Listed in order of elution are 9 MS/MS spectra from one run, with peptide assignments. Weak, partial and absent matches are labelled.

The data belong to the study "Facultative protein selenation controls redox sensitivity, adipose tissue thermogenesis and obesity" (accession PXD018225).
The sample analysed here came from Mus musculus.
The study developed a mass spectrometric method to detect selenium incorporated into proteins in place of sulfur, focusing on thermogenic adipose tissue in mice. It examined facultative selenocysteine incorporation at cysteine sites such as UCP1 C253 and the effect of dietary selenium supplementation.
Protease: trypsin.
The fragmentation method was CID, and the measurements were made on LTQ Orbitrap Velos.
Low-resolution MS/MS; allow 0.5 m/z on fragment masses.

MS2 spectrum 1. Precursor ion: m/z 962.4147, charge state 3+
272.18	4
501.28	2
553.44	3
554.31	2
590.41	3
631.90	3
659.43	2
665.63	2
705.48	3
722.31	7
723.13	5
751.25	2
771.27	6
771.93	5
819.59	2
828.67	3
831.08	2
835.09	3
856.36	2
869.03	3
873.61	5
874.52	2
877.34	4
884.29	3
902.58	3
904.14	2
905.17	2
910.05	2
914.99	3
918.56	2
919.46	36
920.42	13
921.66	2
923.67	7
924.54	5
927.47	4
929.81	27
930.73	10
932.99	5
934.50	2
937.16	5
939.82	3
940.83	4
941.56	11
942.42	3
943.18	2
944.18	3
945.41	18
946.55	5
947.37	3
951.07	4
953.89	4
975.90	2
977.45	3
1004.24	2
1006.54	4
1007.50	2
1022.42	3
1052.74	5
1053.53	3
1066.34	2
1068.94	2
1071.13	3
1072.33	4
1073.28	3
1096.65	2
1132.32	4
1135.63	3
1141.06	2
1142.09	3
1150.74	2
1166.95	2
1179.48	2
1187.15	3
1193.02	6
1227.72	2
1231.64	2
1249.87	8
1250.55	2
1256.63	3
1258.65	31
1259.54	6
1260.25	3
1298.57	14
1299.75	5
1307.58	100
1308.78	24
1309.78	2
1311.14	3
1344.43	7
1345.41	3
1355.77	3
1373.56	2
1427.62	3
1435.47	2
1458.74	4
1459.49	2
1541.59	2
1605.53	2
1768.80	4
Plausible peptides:
* (tmt)-RVS(ph)VC(nem)AETFNPDEEEEDNDPR [0.90]
Interpreted peaks:
m/z 272.18: y2
m/z 501.28: y4
m/z 1132.32: y9
m/z 1344.43: y11
m/z 1458.74: y12
m/z 1605.53: y13
m/z 918.56: y15(2+)
m/z 953.89: y16(2+)
m/z 1179.48: b7
m/z 1427.62: b9
m/z 1541.59: b10
m/z 941.56: b13(2+)
m/z 1006.54: b14(2+)
m/z 1071.13: b15(2+)
m/z 1135.63: b16(2+)
m/z 1307.58: b19(2+)
m/z 856.36: y7-H2O
m/z 722.31: b10-H3PO4(2+)
m/z 828.67: b12-H3PO4(2+)
m/z 1258.65: b19-H3PO4(2+)
m/z 1298.57: b19-H2O(2+)
m/z 929.81: precursor-H3PO4(3+)
m/z 1345.41: y11 M+1

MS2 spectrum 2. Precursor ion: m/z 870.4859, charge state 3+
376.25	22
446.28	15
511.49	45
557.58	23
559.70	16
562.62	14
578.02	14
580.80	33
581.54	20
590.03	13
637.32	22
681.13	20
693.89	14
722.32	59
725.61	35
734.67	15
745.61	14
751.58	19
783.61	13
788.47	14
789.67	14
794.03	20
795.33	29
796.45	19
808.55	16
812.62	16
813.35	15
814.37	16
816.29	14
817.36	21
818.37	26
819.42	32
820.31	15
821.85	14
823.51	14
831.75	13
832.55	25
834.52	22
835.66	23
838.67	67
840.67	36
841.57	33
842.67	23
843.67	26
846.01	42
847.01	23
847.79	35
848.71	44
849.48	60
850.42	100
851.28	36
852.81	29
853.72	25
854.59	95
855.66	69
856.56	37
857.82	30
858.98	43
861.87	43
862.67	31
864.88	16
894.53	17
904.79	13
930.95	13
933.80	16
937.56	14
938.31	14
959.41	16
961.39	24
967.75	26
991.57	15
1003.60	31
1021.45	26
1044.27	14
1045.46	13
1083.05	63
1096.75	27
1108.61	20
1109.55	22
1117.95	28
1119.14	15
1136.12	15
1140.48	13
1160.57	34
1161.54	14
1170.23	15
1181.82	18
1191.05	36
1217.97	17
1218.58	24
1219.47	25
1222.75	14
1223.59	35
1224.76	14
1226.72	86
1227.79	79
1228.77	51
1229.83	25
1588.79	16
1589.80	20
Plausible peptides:
* (tmt)-TDLEK(tmt)DIISDT(-h2o)SGDFRK(tmt) [0.65]
* (tmt)-TDLEK(tmt)DIISDTS(-h2o)GDFRK(tmt) [0.15]
* (tmt)-TDLEK(tmt)DIISDTSGD(-h2o)FRK(tmt) [0.05]
Too few site-determining ions to place the modification firmly.
Interpreted peaks for the first candidate:
m/z 376.25: y1
m/z 1021.45: y7
m/z 511.49: y7(2+)
m/z 1223.59: y9
m/z 725.61: y11(2+)
m/z 961.39: y13(2+)
m/z 1083.05: y15(2+)
m/z 722.32: y15(3+)
m/z 446.28: b2
m/z 1160.57: b6
m/z 580.80: b6(2+)
m/z 637.32: b7(2+)
m/z 693.89: b8(2+)
m/z 1588.79: b10
m/z 1161.54: b6 M+1
m/z 1224.76: y9 M+1

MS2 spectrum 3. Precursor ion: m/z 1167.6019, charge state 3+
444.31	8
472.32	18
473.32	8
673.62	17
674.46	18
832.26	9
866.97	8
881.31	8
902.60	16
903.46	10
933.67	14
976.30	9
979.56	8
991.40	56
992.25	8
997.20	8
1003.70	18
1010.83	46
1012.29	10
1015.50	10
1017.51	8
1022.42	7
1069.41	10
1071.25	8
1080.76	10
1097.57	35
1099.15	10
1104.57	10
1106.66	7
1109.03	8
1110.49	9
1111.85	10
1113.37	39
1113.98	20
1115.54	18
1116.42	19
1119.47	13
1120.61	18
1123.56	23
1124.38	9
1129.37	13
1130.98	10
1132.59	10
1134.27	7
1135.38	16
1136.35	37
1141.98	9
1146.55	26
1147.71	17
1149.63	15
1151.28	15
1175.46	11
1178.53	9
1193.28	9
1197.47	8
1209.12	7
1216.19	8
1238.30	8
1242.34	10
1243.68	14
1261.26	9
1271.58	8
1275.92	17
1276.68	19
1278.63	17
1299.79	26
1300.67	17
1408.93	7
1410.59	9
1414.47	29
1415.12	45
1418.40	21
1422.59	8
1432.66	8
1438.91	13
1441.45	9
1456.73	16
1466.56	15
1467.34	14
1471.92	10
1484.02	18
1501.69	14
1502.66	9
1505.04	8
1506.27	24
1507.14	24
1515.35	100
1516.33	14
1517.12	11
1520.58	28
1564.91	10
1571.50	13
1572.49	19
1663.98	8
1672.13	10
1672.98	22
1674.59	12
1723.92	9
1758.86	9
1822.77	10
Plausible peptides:
* (tmt)-ELPPPSEEIK(tmt)TGEDEDEEDNDALLK(tmt) picked at isotope +1 [0.75]
* none of these [0.25]
Interpreted peaks:
m/z 673.62: y4
m/z 902.60: y6
m/z 1017.51: y7
m/z 1146.55: y8
m/z 1261.26: y18(2+)
m/z 1466.56: y22(2+)
m/z 1571.50: y24(2+)
m/z 472.32: b2
m/z 979.56: b7
m/z 933.67: b13(2+)
m/z 991.40: b14(2+)
m/z 1113.37: b16(2+)
m/z 1242.34: b18(2+)
m/z 1299.79: b19(2+)
m/z 1414.47: b21(2+)
m/z 1501.69: y11-H2O
m/z 1408.93: y21-H2O(2+)
m/z 444.31: a2
m/z 903.46: y6 M+1
m/z 1147.71: y8 M+1
m/z 1502.66: y11-H2O M+1

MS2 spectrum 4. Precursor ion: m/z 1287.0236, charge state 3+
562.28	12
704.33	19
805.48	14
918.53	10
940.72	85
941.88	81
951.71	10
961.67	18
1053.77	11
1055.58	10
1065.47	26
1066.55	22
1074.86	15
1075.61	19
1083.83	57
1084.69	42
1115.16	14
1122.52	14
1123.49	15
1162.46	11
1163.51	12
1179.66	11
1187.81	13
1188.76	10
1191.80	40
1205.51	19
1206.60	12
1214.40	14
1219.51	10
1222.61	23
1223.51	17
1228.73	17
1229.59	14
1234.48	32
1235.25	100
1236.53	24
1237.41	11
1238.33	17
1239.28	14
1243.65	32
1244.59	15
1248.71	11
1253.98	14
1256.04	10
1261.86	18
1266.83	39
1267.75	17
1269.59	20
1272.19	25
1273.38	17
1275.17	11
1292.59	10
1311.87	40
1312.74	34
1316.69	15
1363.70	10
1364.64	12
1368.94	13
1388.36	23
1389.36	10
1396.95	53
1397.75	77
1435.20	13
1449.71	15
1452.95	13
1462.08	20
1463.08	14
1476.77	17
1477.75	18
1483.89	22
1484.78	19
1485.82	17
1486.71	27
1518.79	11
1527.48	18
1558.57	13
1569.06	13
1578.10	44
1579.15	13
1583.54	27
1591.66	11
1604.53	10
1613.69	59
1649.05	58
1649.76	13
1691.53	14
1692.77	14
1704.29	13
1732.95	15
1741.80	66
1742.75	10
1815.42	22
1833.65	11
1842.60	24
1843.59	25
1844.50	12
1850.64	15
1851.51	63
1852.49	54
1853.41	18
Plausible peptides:
* (tmt)-FGQAATMEGIGAIGGTPPAFN(deam)RPAPGAEFAPNK(tmt)R picked at isotope +1 [0.45]
* (tmt)-FGQAATMEGIGAIGGTPPAFNRPAPGAEFAPN(deam)K(tmt)R picked at isotope +1 [0.35]
* (tmt)-FGQAATMEGIGAIGGTPPAFNRPAPGAEFAPNK(tmt)R picked at isotope +2 [0.10]
Deamidation and a 13C precursor both add about 1 Da.
Interpreted peaks for the first candidate:
m/z 961.67: y6
m/z 1483.89: y12
m/z 951.71: y15(2+)
m/z 1083.83: y18(2+)
m/z 1163.51: y20(2+)
m/z 1191.80: y21(2+)
m/z 1368.94: y25(2+)
m/z 1397.75: y26(2+)
m/z 1462.08: y27(2+)
m/z 1527.48: y28(2+)
m/z 1578.10: y29(2+)
m/z 1613.69: y30(2+)
m/z 1649.05: y31(2+)
m/z 1741.80: y33(2+)
m/z 562.28: b3
m/z 704.33: b5
m/z 805.48: b6
m/z 1065.47: b8
m/z 1122.52: b9
m/z 1292.59: b11
m/z 1363.70: b12
m/z 1476.77: b13
m/z 1236.53: b23(2+)
m/z 1272.19: b24(2+)
m/z 1558.57: b30(2+)
m/z 1842.60: b33(2+)
m/z 918.53: b7-H2O
m/z 1311.87: b25-H2O(2+) or y24(2+)
m/z 1066.55: b8 M+1
m/z 1477.75: b13 M+1
m/z 1484.78: y12 M+1

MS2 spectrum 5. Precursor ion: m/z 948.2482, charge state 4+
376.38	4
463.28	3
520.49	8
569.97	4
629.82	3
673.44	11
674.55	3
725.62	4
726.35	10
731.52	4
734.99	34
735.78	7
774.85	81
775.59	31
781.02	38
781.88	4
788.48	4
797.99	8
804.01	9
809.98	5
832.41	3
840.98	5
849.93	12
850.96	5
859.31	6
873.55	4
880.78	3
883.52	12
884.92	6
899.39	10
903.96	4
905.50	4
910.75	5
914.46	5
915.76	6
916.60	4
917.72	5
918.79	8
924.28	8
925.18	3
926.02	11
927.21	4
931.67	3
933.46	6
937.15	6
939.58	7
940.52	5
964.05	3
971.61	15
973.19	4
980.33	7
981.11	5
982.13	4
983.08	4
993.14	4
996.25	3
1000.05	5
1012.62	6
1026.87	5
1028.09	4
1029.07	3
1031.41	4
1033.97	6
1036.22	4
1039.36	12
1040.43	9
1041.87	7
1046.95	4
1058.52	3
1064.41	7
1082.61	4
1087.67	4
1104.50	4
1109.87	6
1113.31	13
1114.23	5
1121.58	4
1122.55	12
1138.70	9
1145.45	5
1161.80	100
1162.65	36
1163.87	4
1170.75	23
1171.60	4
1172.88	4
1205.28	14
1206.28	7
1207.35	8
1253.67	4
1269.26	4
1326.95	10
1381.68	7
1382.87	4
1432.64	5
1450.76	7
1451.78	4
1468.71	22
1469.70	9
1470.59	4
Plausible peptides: unknown

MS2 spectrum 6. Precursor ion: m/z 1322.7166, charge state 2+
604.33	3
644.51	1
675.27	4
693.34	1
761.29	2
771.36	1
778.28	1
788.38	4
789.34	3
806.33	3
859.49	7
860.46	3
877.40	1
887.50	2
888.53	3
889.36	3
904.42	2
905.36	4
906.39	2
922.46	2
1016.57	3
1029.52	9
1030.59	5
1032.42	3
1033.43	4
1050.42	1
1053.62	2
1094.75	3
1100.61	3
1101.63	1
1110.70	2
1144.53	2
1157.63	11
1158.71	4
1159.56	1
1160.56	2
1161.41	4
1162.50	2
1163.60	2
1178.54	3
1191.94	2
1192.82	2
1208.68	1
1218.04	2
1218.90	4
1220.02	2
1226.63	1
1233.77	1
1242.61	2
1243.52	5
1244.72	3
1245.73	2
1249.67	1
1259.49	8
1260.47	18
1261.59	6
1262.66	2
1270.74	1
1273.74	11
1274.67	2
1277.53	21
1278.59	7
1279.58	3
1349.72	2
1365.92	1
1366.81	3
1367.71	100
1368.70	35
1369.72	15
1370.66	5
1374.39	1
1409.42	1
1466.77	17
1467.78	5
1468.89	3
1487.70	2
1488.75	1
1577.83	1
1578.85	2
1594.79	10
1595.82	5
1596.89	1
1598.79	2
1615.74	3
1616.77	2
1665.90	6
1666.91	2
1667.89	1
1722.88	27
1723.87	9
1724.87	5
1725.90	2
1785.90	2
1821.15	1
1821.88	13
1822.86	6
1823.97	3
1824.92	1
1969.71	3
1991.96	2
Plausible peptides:
* NFYGGNGIVGAQVPLGAGIALAC(nem)K(tmt) [0.99]
Interpreted peaks:
m/z 604.33: y2
m/z 675.27: y3
m/z 788.38: y4
m/z 859.49: y5
m/z 1029.52: y7
m/z 1100.61: y8
m/z 1157.63: y9
m/z 1367.71: y11
m/z 1466.77: y12
m/z 1594.79: y13
m/z 1665.90: y14
m/z 1722.88: y15
m/z 1821.88: y16
m/z 922.46: b9
m/z 1178.54: b12
m/z 1277.53: b13
m/z 1487.70: b15
m/z 1615.74: b17
m/z 1785.90: b19
m/z 806.33: b8-NH3
m/z 904.42: b9-H2O
m/z 905.36: b9-NH3
m/z 1032.42: b11-H2O
m/z 1033.43: b11-NH3
m/z 1161.41: b12-NH3
m/z 1259.49: b13-H2O
m/z 1260.47: b13-NH3
m/z 860.46: y5 M+1
m/z 906.39: b9-NH3 M+1
m/z 1030.59: y7 M+1
m/z 1101.63: y8 M+1
m/z 1158.71: y9 M+1
m/z 1162.50: b12-NH3 M+1
m/z 1261.59: b13-NH3 M+1
m/z 1278.59: b13 M+1
m/z 1368.70: y11 M+1
m/z 1467.78: y12 M+1
m/z 1488.75: b15 M+1
m/z 1595.82: y13 M+1
m/z 1616.77: b17 M+1
m/z 1666.91: y14 M+1
m/z 1723.87: y15 M+1
m/z 1822.86: y16 M+1

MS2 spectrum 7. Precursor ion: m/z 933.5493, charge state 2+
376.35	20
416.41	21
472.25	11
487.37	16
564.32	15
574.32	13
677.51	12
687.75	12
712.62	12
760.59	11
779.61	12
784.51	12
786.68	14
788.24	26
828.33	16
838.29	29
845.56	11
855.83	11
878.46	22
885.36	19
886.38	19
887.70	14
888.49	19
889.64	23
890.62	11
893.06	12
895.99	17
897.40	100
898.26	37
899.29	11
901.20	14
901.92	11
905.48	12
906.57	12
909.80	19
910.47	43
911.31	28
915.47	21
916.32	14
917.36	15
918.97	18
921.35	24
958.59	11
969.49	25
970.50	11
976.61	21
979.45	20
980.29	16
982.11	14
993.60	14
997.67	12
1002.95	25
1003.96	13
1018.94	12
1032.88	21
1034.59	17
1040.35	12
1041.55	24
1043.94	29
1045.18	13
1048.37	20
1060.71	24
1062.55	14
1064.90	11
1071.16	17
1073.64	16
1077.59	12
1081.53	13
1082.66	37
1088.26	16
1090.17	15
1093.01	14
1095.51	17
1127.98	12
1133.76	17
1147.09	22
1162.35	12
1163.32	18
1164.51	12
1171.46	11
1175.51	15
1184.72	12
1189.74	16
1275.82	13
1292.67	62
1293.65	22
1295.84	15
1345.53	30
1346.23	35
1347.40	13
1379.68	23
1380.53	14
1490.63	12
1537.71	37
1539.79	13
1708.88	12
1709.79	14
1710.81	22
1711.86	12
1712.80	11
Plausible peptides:
* (tmt)-VSASPLLYT(fo)LMGK(tmt) [0.85]
* none of these [0.15]
Interpreted peaks:
m/z 376.35: y1
m/z 564.32: y3
m/z 677.51: y4
m/z 969.49: y6
m/z 1082.66: y7
m/z 1292.67: y9
m/z 1379.68: y10
m/z 1537.71: y12
m/z 487.37: b3
m/z 574.32: b4
m/z 784.51: b6
m/z 897.40: b7
m/z 1060.71: b8
m/z 1189.74: b9
m/z 1490.63: b12
m/z 898.26: b7 M+1
m/z 970.50: y6 M+1
m/z 1293.65: y9 M+1
m/z 1380.53: y10 M+1

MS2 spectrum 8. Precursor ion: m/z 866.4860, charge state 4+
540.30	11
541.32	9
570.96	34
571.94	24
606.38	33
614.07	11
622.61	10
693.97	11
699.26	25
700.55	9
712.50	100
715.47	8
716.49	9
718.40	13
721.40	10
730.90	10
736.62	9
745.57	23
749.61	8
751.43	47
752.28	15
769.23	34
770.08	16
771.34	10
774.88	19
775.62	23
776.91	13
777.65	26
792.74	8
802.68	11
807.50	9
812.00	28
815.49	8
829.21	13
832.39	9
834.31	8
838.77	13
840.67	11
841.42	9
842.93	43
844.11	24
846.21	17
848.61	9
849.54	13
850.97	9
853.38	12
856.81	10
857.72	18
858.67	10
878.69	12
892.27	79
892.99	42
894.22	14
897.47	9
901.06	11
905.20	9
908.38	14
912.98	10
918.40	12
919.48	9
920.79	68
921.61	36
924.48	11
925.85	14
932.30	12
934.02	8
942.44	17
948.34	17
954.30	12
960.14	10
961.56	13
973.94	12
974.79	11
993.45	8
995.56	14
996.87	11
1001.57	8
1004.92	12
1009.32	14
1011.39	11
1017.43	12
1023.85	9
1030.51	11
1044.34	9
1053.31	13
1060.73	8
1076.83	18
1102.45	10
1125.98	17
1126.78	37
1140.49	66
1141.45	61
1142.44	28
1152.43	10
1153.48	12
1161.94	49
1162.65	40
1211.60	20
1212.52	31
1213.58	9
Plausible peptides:
* (tmt)-LPFK(tmt)PTTPVIMVGPGTGVAPFM(ox)GFIQER picked at isotope +1 [0.65]
* none of these [0.35]
Interpreted peaks:
m/z 749.61: y6
m/z 1140.49: y9
m/z 570.96: y9(2+)
m/z 1211.60: y10
m/z 606.38: y10(2+)
m/z 812.00: y15(2+)
m/z 842.93: b11(2+)
m/z 892.27: b12(2+)
m/z 920.79: b13(2+)
m/z 1076.83: b17(2+)
m/z 1161.94: b19(2+)

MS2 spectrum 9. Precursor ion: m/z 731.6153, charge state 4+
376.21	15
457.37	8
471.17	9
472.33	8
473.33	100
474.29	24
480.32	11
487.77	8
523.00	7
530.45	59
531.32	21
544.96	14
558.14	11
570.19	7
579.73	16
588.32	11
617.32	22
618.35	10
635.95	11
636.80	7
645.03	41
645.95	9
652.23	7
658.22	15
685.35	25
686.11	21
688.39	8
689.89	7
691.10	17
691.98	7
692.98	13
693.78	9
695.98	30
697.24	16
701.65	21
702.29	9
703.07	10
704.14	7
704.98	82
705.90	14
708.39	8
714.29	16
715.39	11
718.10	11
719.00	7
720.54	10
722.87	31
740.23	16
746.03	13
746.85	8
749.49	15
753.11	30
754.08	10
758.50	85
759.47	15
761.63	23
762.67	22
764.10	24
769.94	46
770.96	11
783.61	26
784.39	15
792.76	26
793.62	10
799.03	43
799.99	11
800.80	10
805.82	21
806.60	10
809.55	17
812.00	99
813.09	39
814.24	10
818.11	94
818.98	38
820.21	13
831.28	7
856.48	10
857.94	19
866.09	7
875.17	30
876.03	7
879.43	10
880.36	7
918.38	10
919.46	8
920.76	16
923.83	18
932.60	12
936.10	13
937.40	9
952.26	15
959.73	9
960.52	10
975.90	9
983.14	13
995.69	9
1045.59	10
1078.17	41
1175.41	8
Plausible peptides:
* C(nem)ELSSSVQTDINLPYLTMDASGPK(tmt) [0.99]
Interpreted peaks:
m/z 376.21: y1
m/z 473.33: y2
m/z 530.45: y3
m/z 617.32: y4
m/z 688.39: y5
m/z 704.98: y11(2+)
m/z 761.63: y12(2+)
m/z 875.17: y14(2+)
m/z 932.60: y15(2+)
m/z 983.14: y16(2+)
m/z 471.17: b3
m/z 558.14: b4
m/z 831.28: b7
m/z 1175.41: b10
m/z 758.50: b13(2+)
m/z 995.69: b17(2+)
m/z 866.09: y14-H2O(2+)
m/z 714.29: b6-H2O
m/z 645.03: b5 or b11(2+)
m/z 474.29: y2 M+1
m/z 531.32: y3 M+1
m/z 618.35: y4 M+1